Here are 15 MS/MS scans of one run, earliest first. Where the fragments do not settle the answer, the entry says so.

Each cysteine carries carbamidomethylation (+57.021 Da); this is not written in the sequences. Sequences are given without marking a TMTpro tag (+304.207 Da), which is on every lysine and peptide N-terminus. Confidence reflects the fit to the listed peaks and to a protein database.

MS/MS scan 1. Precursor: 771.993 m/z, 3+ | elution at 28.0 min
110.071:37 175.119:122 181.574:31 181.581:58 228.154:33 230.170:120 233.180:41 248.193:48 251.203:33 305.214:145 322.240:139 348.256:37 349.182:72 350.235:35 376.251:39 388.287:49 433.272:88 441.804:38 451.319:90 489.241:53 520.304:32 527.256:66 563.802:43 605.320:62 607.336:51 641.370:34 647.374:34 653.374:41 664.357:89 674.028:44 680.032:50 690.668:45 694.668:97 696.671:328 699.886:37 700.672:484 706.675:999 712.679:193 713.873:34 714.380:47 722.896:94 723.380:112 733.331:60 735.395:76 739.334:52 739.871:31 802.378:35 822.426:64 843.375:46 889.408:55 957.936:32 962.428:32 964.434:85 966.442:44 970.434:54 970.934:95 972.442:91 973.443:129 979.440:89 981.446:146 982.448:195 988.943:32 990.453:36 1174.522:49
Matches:
  QSSGASS[+79.9663]SSFSSSRAS[+79.9663]SSR (20%)
  QSSGASSSS[+79.9663]FSSSRAS[+79.9663]SSR (15%)
  QSSGASSS[+79.9663]SFSSSRAS[+79.9663]SSR (15%)
These differ only in where the modification sits.
Neutral mass: 2312.957 Da
Identified fragments, assuming the first:
whole tag: 305.214
y1+: 175.119
b4+: 664.357
b1+: 433.272
b5+: 735.395
y3+: 349.182
y10-H3PO4++: 527.256
b6+: 822.426
y5-H3PO4+: 489.241
parent-H3PO4+++: 739.334
b3+: 607.336
b2+: 520.304

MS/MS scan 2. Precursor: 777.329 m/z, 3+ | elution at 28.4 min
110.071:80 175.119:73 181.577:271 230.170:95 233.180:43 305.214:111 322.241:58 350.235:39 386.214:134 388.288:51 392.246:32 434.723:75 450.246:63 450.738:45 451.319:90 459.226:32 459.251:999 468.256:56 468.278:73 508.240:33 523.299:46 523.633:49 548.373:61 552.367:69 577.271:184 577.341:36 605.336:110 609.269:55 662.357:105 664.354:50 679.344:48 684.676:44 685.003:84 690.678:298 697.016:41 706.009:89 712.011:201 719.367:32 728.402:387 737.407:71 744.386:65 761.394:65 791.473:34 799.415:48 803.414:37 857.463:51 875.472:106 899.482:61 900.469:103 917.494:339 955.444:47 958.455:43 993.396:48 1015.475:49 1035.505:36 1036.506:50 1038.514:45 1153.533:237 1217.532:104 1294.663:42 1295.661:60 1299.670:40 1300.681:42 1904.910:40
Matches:
  YHGHSM[+15.9949]S[+79.9663]DPGVS[+79.9663]YRTR (30%)
  YHGHS[+79.9663]M[+15.9949]SDPGVS[+79.9663]YRTR (20%)
  YHGHSM[+15.9949]S[+79.9663]DPGVSYRT[+79.9663]R (20%)
  YHGHS[+79.9663]M[+15.9949]SDPGVSYRT[+79.9663]R (15%)
These differ only in where the modification sits.
From protein: Pyruvate dehydrogenase E1 component subunit alpha, somatic form, mitochondrial (Pdha1, P35486); Neutral mass: 2328.965 Da
Identified fragments, assuming the first:
y8-H3PO4++: 459.251
y8-H3PO4+: 917.494
whole tag: 305.214
b2+: 605.336
b3+: 662.357
b8-H3PO4+: 1217.532
H immonium: 110.071
b5-H2O++: 434.723
y1+: 175.119
b1+: 468.278
b8-H3PO4++: 609.269
y5-H3PO4+: 664.354
y8+: 1015.475
b4+: 799.415
a2+: 577.341
y8++: 508.240

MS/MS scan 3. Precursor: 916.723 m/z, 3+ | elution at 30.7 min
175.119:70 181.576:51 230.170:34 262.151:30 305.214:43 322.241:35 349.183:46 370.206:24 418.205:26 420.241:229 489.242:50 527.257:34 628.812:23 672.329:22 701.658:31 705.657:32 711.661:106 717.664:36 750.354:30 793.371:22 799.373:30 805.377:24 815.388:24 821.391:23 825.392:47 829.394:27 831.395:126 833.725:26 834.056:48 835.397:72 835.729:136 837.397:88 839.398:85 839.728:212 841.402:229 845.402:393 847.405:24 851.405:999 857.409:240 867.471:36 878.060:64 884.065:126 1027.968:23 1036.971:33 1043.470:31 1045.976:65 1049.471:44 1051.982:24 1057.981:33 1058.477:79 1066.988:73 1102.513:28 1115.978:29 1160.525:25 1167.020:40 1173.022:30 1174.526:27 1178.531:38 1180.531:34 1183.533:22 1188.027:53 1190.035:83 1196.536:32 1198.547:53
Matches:
  DYRQSSGASSSS[+79.9663]FSSSRAS[+79.9663]SSR (40%)
  DYRQSSGASSS[+79.9663]SFSSSRAS[+79.9663]SSR (20%)
These differ only in where the modification sits.
Neutral mass: 2747.147 Da
Identified fragments, assuming the first:
b1+: 420.241
parent-H3PO4+++: 884.065
y1+: 175.119
y5-H3PO4+: 489.242
y3+: 349.183
whole tag: 305.214
b4+: 867.471
y10-H3PO4++: 527.257
b12-H3PO4++: 750.354
y2+: 262.151
y21-H3PO4++: 1115.978
y4-H3PO4+: 418.205
b3++: 370.206
b9++: 628.812
b10++: 672.329

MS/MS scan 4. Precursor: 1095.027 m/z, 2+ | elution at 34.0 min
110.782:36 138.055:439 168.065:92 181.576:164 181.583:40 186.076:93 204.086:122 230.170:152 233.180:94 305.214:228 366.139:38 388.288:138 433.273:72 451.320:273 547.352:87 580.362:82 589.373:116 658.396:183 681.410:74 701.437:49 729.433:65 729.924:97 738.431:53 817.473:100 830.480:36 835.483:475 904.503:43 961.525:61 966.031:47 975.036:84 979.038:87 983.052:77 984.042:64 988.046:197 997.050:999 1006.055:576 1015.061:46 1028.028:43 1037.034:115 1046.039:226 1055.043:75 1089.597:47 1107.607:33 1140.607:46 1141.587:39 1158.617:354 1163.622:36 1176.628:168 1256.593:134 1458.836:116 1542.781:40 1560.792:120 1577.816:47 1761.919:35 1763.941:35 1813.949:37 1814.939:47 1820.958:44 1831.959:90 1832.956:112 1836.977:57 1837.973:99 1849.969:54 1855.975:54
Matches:
  QRS[+79.9663]ATTTGS[+79.9663]PGTEK (85%)
  QRSAT[+79.9663]TTGS[+79.9663]PGTEK (10%)
These differ only in where the modification sits.
Chemical formula: C72[13C]14H149N21[15N]4O36P2; Share of listed intensity explained: 29%; Backbone bonds with an ion: 7 of 13; From protein: Ral GTPase-activating protein subunit alpha-1 (Ralgapa1, Q6GYP7); Neutral mass: 2188.039 Da
Identified fragments, assuming the first:
y5+: 835.483
y1+: 451.320
whole tag: 305.214
parent-H3PO4++: 1046.039
b3-H3PO4+: 658.396
b9-H3PO4+: 1256.593
b2+: 589.373
y5-H2O+: 817.473
y2+: 580.362
y3+: 681.410
b1+: 433.273
b4-H3PO4+: 729.433
y7-H3PO4+: 961.525
y4+: 738.431
b8-H3PO4+: 1089.597
y6-H3PO4+: 904.503
y9-H3PO4+: 1163.622
b5-H3PO4+: 830.480

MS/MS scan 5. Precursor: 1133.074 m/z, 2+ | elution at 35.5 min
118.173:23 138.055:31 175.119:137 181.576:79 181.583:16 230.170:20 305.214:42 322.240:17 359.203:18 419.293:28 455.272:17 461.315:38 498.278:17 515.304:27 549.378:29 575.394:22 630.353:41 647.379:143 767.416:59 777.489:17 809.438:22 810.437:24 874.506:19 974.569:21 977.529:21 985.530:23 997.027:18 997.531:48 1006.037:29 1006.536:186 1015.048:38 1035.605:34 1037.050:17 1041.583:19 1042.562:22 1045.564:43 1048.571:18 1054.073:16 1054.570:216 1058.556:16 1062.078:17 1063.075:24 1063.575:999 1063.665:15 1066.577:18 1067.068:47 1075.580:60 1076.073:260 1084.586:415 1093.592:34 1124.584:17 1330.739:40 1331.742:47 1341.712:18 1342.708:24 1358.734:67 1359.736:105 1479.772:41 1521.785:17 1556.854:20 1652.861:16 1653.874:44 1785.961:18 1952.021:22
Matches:
  RADLNQGIGEPQS[+79.9663]PSRR (90%)
Chemical formula: C84[13C]7H155N30[15N]2O33P; Share of listed intensity explained: 22%; Backbone bonds with an ion: 6 of 16; From protein: EF-hand domain-containing protein D2 (Efhd2, Q9D8Y0); Neutral mass: 2264.133 Da
Identified fragments:
b3+: 647.379
y1+: 175.119
b10+ 13C: 1359.736
b10+: 1358.734
a10+ 13C: 1331.742
whole tag: 305.214
b3-NH3+: 630.353
a10+: 1330.739
b1+: 461.315
y4+: 515.304
b10-NH3+ 13C: 1342.708
b6-NH3+: 985.530
y7-H3PO4+: 809.438
b7-NH3+: 1042.562
b5+: 874.506
b7-H2O+: 1041.583
b16-H3PO4++: 997.027
b10-NH3+: 1341.712
y4-NH3+: 498.278
b13-H3PO4+: 1652.861

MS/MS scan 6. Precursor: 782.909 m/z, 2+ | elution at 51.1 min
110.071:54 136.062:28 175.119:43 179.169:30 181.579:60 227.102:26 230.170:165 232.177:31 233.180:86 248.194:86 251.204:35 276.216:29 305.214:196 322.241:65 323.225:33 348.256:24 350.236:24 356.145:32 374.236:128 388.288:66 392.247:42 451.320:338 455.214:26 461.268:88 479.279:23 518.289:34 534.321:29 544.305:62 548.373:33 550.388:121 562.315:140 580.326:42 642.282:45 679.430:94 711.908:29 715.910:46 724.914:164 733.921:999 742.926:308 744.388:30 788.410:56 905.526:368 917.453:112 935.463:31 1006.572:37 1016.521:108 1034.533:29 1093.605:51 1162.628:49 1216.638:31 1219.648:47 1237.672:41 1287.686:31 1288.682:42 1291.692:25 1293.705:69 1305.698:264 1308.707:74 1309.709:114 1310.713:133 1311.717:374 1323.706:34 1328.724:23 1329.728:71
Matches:
  S[+79.9663]STPEEVK (80%)
  SST[+79.9663]PEEVK (10%)
  SS[+79.9663]TPEEVK (10%)
These differ only in where the modification sits.
From protein: Cofilin-1 (Cfl1, P18760); Neutral mass: 1563.803 Da
Identified fragments, assuming the first:
parent-H3PO4++: 733.921
y5+: 905.526
y1+: 451.320
whole tag: 305.214
b3-H3PO4+: 562.315
y2+: 550.388
b6-H3PO4+: 917.453
b7-H3PO4+: 1016.521
y3+: 679.430
b2-H3PO4+: 461.268
b5-H3PO4+: 788.410
y7+: 1093.605
b3-H2O+: 642.282
y6+: 1006.572
internal PEE: 356.145
internal PE: 227.102
internal PEEV: 455.214

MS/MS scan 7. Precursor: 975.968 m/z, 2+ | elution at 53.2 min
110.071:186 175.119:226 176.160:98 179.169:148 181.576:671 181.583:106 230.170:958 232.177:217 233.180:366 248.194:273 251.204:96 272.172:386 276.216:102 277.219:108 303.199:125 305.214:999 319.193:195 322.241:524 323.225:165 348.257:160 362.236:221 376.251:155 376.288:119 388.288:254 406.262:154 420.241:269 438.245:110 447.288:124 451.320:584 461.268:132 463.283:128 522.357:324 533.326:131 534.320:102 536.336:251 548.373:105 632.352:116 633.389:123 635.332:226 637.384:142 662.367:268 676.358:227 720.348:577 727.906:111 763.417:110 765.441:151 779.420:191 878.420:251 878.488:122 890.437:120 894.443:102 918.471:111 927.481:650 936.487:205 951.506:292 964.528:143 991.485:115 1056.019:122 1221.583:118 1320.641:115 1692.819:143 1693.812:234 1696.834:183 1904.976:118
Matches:
  TQVTETPCPPPS[+79.9663]PR (90%)
Chemical formula: C74[13C]7H133N20[15N]2O29PS; Share of listed intensity explained: 16%; Backbone bonds with an ion: 6 of 13; From protein: Kelch domain-containing protein 4 (Klhdc4, Q921I2); Neutral mass: 1949.921 Da
Identified fragments:
whole tag: 305.214
y2+: 272.172
y1+: 175.119
b1+: 406.262
b6+: 964.528
b3+: 633.389
y6-H3PO4+: 632.352
y4-H3PO4+: 438.245
b2+: 534.320

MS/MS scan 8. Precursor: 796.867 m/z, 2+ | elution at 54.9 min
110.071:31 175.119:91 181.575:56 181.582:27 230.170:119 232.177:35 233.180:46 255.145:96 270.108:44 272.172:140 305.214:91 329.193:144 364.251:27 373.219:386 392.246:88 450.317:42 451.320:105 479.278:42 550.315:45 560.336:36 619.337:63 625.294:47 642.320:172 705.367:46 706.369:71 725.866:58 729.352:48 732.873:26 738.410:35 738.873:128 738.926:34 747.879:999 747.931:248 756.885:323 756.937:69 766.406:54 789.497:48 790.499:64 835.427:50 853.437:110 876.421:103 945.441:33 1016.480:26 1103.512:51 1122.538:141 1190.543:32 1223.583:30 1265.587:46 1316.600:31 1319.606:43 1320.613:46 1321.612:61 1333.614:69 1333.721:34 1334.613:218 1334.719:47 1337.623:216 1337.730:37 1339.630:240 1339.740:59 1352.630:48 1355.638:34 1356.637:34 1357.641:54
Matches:
  SSAS[+79.9663]FSPGDTPR (99%)
Chemical formula: C58[13C]7H103N16[15N]2O26P; Share of listed intensity explained: 48%; Backbone bonds with an ion: 9 of 11; From protein: Coiled-coil domain-containing protein 88B (Ccdc88b, Q4QRL3); Neutral mass: 1591.719 Da
Identified fragments:
parent-H3PO4++: 747.879
y3+: 373.219
y6+: 642.320
b9-H3PO4+: 1122.538
y2+: 272.172
b6-H3PO4+: 853.437
y8+: 876.421
y2-NH3+: 255.145
whole tag: 305.214
y1+: 175.119
b1+: 392.246
b4-H3PO4+: 619.337
b5-H3PO4+: 766.406
y11-H3PO4+: 1103.512
y7+: 729.352
y6-NH3+: 625.294
b3+: 550.315
internal PGD: 270.108
b2+: 479.278
y9-H3PO4+: 945.441
b10-H3PO4+: 1223.583
a1+: 364.251
y10-H3PO4+: 1016.480

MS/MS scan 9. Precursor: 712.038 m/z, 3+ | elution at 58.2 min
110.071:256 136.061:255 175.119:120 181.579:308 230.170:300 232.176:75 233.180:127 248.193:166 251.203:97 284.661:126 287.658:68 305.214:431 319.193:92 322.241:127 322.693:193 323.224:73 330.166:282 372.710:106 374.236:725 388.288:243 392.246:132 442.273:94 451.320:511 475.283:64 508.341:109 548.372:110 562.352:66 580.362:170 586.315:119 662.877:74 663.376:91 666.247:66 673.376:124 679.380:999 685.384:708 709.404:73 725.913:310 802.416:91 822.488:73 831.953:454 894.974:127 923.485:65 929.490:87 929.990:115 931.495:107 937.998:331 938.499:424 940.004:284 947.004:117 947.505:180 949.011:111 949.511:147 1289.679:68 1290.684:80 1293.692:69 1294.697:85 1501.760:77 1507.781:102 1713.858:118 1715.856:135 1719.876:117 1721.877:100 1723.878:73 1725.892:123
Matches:
  S[+79.9663]PDSTANVRIEEK (99%)
Chemical formula: C75[13C]14H151N20[15N]4O33P; Share of listed intensity explained: 27%; Backbone bonds with an ion: 6 of 12; From protein: SLIT-ROBO Rho GTPase-activating protein 2 (Srgap2, Q91Z67); Neutral mass: 2133.092 Da
Identified fragments:
parent-H3PO4+++: 679.380
y1+: 451.320
y12++: 831.953
whole tag: 305.214
y10++: 725.913
y2+: 580.362
b3-H3PO4+: 586.315
y3+: 709.404
y4+: 822.488
y2-H2O+: 562.352

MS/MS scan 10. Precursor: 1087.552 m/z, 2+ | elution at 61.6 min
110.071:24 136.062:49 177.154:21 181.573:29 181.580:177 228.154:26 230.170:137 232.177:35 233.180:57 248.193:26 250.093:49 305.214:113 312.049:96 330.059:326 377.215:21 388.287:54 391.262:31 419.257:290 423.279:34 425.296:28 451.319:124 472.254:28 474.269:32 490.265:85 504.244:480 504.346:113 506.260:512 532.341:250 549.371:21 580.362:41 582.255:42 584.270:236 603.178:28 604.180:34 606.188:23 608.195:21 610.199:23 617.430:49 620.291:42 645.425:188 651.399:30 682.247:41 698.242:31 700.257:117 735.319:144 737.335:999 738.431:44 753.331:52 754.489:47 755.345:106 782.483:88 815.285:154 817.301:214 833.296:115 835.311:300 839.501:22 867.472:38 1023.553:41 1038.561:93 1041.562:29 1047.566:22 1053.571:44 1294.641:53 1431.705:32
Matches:
  NIIHGS[+79.9663]DSVESAEK (85%)
  NIIHGSDS[+79.9663]VESAEK (15%)
These differ only in where the modification sits.
Chemical formula: C77[13C]14H151N20[15N]4O34P; Share of listed intensity explained: 26%; Backbone bonds with an ion: 11 of 13; Neutral mass: 2173.089 Da
Identified fragments, assuming the first:
b1+: 419.257
b2+: 532.341
b3+: 645.425
y1+: 451.319
whole tag: 305.214
a2+: 504.346
parent-H3PO4++: 1038.561
b4+: 782.483
y10-H3PO4+: 1294.641
a3+: 617.430
a4+: 754.489
y4+: 738.431
y7+: 1053.571
y2+: 580.362
b7-H3PO4+: 1023.553
y5+: 867.472
y11-H3PO4+: 1431.705
a1+: 391.262
y3+: 651.399
H immonium: 110.071
b5+: 839.501

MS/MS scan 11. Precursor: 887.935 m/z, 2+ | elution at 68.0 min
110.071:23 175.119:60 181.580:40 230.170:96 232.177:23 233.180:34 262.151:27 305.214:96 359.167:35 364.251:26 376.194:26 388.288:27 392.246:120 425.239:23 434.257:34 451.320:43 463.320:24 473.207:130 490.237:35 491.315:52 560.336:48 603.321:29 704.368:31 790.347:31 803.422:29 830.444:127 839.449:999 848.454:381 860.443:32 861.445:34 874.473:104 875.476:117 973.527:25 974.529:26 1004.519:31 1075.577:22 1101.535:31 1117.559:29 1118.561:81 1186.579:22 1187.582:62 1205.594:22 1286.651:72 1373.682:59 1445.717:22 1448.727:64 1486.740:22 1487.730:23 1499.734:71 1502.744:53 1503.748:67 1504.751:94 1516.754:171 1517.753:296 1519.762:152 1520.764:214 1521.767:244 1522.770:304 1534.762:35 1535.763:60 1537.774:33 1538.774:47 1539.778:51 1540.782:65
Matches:
  SVS[+79.9663]NEGLTLNNSR (99%)
Chemical formula: C63[13C]7H121N20[15N]2O29P; Share of listed intensity explained: 21%; Backbone bonds with an ion: 10 of 12; From protein: Calmodulin-regulated spectrin-associated protein 2 (Camsap2, Q8C1B1); Neutral mass: 1773.855 Da
Identified fragments:
y4-NH3+: 473.207
b1+: 392.246
y8+ 13C: 875.476
y8+: 874.473
whole tag: 305.214
y1+: 175.119
b2+: 491.315
b3-H3PO4+: 560.336
y4+: 490.237
y3-NH3+: 359.167
b6-H3PO4+ 13C: 861.445
b6-H3PO4+: 860.443
y6+: 704.368
y10+: 1117.559
b5-H3PO4+: 803.422
y5+: 603.321
y2+: 262.151
b7-H3PO4+ 13C: 974.529
y3+: 376.194
a1+: 364.251
b7-H3PO4+: 973.527
a2+: 463.320
y11-H3PO4+: 1186.579

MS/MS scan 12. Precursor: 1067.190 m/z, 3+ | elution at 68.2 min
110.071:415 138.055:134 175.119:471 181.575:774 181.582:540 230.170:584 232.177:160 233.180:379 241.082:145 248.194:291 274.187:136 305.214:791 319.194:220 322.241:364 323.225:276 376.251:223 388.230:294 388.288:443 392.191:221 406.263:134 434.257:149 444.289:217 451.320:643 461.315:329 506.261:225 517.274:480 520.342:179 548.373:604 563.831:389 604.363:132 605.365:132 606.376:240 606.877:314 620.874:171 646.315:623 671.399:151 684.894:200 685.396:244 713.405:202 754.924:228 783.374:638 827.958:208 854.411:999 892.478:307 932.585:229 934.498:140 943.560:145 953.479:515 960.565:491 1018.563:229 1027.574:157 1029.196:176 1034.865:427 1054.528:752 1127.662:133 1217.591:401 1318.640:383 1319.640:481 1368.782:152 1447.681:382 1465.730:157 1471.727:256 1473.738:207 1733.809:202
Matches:
  RPLTTSPS[+79.9663]LEGTQETYTVAHEENVR (95%)
Chemical formula: C127[13C]7H217N36[15N]2O50P; Share of listed intensity explained: 49%; Backbone bonds with an ion: 14 of 24; From protein: MAPK regulated corepressor interacting protein 2 (Mcrip2, Q9CQB2); Neutral mass: 3198.548 Da
Identified fragments:
y7+: 854.411
whole tag: 305.214
y9+: 1054.528
y6+: 783.374
y5+: 646.315
y8+: 953.479
y11+ 13C: 1319.640
y4+: 517.274
y1+: 175.119
H immonium: 110.071
y10+: 1217.591
b8-H3PO4++: 563.831
y11+: 1318.640
y12+: 1447.681
b1+: 461.315
b14-H3PO4++: 892.478
y3+: 388.230
b10-H3PO4++ 13C: 685.396
y6++: 392.191
b13-H3PO4++: 827.958
y15+: 1733.809
b11-H3PO4++: 713.405
b10-H3PO4++: 684.894
b10-H3PO4+: 1368.782
b6-NH3+: 943.560
y2+: 274.187

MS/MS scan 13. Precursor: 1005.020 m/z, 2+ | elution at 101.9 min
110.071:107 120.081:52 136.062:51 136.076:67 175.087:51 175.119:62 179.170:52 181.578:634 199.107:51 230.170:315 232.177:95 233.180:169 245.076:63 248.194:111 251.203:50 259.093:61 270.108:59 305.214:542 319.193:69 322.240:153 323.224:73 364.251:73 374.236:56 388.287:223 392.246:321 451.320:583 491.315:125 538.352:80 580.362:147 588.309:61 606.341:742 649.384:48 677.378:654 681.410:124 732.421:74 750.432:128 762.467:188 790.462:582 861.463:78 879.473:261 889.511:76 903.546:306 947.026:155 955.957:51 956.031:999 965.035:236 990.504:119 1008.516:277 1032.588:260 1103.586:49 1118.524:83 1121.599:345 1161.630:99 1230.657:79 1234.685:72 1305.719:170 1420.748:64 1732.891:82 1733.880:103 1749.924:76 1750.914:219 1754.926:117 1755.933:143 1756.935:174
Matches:
  SVDAILEES[+79.9663]TEK (99%)
Chemical formula: C71[13C]14H144N15[15N]4O33P; Share of listed intensity explained: 61%; Backbone bonds with an ion: 11 of 11; From protein: Ubiquitin carboxyl-terminal hydrolase 47 (Usp47, Q8BY87); Neutral mass: 2008.025 Da
Identified fragments:
parent-H3PO4++: 956.031
b3+: 606.341
b4+: 677.378
y1+: 451.320
b5+: 790.462
whole tag: 305.214
y7-H3PO4+: 1121.599
b1+: 392.246
b6+: 903.546
y6-H3PO4+: 1008.516
y5-H3PO4+: 879.473
b7+: 1032.588
a5+: 762.467
y9-H3PO4+: 1305.719
y2+: 580.362
y4-H3PO4+: 750.432
b2+: 491.315
y3+: 681.410
b8+: 1161.630
b9-H3PO4+: 1230.657
a1+: 364.251
y8-H3PO4+: 1234.685
y10-H3PO4+: 1420.748
internal EE: 259.093
a4+: 649.384

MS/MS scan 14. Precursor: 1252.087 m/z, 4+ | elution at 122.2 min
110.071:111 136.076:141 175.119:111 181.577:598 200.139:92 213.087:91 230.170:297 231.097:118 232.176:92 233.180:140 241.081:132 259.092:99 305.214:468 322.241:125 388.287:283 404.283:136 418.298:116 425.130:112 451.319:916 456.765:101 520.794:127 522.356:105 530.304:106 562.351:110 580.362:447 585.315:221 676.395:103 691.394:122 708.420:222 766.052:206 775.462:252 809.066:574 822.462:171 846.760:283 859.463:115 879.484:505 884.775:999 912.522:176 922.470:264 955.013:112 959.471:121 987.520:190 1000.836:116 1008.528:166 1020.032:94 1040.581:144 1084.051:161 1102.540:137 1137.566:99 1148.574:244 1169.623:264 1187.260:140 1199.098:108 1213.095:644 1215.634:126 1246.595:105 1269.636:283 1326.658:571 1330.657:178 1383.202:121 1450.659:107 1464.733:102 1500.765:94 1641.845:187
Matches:
  LARGEKEEEEEEEEEINIYAVTEEES[+79.9663]DEEGNQEK (75%)
  LARGEKEEEEEEEEEINIYAVT[+79.9663]EEESDEEGNQEK (20%)
These differ only in where the modification sits.
Neutral mass: 5004.319 Da
Identified fragments, assuming the first:
b17+++: 884.775
y1+: 451.319
b15++: 1213.095
b15+++: 809.066
b17++: 1326.658
y5+: 879.484
whole tag: 305.214
y2+: 580.362
b16+++: 846.760
b16++: 1269.636
b18+++: 922.470
b14++: 1148.574
y3+: 708.420
b14+++: 766.052
y4+: 822.462
y6+: 1008.528
b13++: 1084.051
Y immonium: 136.076
internal EE-H2O: 241.081
y3-NH3+: 691.394
b18++: 1383.202
internal TE: 231.097
b1+: 418.298
b11++: 955.013
y2-H2O+: 562.351
y10-H3PO4+: 1450.659
b19++: 1464.733
internal EE: 259.092
y7+: 1137.566
internal TE-H2O: 213.087

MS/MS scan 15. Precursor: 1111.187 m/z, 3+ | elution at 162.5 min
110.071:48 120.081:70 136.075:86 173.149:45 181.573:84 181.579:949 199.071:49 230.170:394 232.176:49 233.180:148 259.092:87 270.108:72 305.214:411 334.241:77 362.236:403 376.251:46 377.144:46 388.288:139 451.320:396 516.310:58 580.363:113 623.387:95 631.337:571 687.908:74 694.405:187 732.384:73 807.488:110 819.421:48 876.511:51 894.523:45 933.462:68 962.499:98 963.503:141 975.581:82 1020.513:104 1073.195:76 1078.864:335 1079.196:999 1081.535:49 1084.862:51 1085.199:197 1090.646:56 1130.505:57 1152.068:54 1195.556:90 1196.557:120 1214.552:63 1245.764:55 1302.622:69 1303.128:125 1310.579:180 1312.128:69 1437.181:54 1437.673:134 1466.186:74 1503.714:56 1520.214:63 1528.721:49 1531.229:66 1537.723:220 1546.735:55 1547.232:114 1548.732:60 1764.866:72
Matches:
  GPGDTSNFDDYEEEEIRVS[+79.9663]INEK (85%)
  GPGDTSNFDDY[+79.9663]EEEEIRVSINEK (15%)
These differ only in where the modification sits.
Chemical formula: C127[13C]14H218N31[15N]4O55P; Share of listed intensity explained: 37%; Backbone bonds with an ion: 12 of 22; From protein: cAMP-dependent protein kinase catalytic subunit alpha (Prkaca, P05132); Neutral mass: 3330.539 Da
Identified fragments, assuming the first:
b4+: 631.337
whole tag: 305.214
b1+: 362.236
y1+: 451.320
y3+: 694.405
b10+: 1310.579
b9+ 13C: 1196.557
y2+: 580.363
y4+: 807.488
y13-H3PO4++: 962.499
b9+: 1195.556
Y immonium: 136.075
y6-H3PO4+: 975.581
a1+: 334.241
b5+: 732.384
internal PGD: 270.108
F immonium: 120.081
b7+: 933.462
b3+: 516.310
y5-H3PO4+: 876.511
b6+: 819.421
internal NFD: 377.144

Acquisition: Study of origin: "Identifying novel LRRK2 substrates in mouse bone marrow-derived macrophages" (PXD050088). Sample origin: Mus musculus. Experimental condition: material: bone marrow-derived macrophages. For digestion, trypsin was used. Fragmentation: HCD; instrument: Orbitrap Eclipse.